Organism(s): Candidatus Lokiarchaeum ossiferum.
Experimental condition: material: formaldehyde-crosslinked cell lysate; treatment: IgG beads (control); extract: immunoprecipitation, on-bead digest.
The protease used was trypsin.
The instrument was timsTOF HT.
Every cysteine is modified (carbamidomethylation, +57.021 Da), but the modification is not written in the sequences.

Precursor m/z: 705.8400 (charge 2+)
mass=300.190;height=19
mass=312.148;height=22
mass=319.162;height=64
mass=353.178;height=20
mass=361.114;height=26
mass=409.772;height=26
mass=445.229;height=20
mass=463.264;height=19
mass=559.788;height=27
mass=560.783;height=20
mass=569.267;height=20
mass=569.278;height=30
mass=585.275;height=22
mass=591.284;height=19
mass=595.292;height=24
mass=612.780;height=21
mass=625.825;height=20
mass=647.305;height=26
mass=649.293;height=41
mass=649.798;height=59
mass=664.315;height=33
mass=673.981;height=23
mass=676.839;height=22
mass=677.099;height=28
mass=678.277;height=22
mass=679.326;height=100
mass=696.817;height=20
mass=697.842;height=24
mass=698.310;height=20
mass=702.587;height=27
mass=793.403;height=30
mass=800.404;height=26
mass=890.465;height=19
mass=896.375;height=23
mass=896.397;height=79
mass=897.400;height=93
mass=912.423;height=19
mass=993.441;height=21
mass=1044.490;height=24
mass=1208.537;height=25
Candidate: no reliable match